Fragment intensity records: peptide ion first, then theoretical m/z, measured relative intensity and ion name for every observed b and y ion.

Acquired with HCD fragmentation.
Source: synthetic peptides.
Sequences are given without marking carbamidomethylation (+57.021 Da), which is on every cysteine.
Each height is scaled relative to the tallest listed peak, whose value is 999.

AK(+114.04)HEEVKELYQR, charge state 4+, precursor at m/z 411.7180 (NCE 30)
175.119:200 [y1]
233.624:70 [y3++]
290.166:30 [y4++]
303.178:529 [y2]
355.529:10 [y8+++]
398.544:20 [y9+++]
418.735:230 [y6++]
444.230:380 [y10+++]
451.241:20 [b3]
466.241:999 [y3]
468.269:210 [y7++]
532.790:120 [y8++]
579.325:639 [y4]
589.812:10 [b9++]
597.312:290 [y9++]
665.841:909 [y10++]
708.367:659 [y5]
808.395:20 [b6]
836.462:130 [y6]
935.531:40 [y7]
1064.573:50 [y8]
1193.616:30 [y9]

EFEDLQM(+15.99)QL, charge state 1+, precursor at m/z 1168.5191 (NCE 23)
260.160:80 [y2]
407.196:849 [y3]
521.188:70 [b4]
535.254:859 [y4]
634.272:270 [b5]
648.339:300 [y5]
762.330:709 [b6]
763.365:290 [y6]
892.408:260 [y7]
909.366:889 [b7]
1037.424:999 [b8]

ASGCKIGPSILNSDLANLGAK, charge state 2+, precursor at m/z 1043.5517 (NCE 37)
147.113:433 [y1]
159.076:333 [b2]
216.098:55 [b3]
218.150:289 [y2]
275.171:966 [y3]
376.129:955 [b4]
388.255:755 [y4]
502.298:688 [y5]
504.223:466 [b5]
573.336:599 [y6]
617.308:999 [b6]
643.332:67 [b13++]
674.329:377 [b7]
686.420:555 [y7]
700.846:67 [b14++]
757.388:22 [b15++]
801.446:166 [y8]
858.414:111 [b9]
888.479:278 [y9]
971.498:166 [b10]
1002.521:266 [y10]
1084.582:100 [b11]
1115.605:266 [y11]
1228.690:33 [y12]
1315.722:44 [y13]
1400.684:78 [b14]
1412.774:133 [y14]
1469.796:311 [y15]
1582.880:44 [y16]

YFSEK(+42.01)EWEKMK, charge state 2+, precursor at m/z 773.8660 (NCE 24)
147.113:120 [y1]
278.153:140 [y2]
311.139:260 [b2]
398.171:110 [b3]
406.248:190 [y3]
510.763:20 [y7++]
535.291:90 [y4]
575.284:30 [y8++]
618.800:999 [y9++]
692.334:589 [y10++]
697.319:90 [b5]
721.370:180 [y5]
826.362:80 [b6]
850.413:200 [y6]
1012.441:30 [b7]
1020.518:240 [y7]
1141.484:90 [b8]
1149.561:180 [y8]
1236.593:959 [y9]
1269.579:30 [b9]
1400.619:150 [b10]

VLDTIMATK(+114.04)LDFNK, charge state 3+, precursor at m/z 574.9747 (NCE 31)
147.113:210 [y1]
213.160:629 [b2]
261.156:280 [y2]
328.187:160 [b3]
408.224:310 [y3]
429.234:130 [b4]
439.740:80 [y6++]
490.264:210 [y7++]
523.251:500 [y4]
525.783:150 [y8++]
542.318:50 [b5]
591.303:340 [y9++]
636.335:599 [y5]
647.845:220 [y10++]
673.359:40 [b6]
698.369:100 [y11++]
755.882:310 [y12++]
812.424:130 [y13++]
878.473:400 [y6]
979.521:709 [y7]
1050.558:999 [y8]
1181.598:829 [y9]
1294.682:70 [y10]

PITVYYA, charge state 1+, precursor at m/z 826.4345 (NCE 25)
211.144:220 [b2]
253.118:80 [y2]
312.192:749 [b3]
411.260:909 [b4]
416.182:140 [y3]
515.250:40 [y4]
574.324:999 [b5]
616.298:80 [y5]
737.387:529 [b6]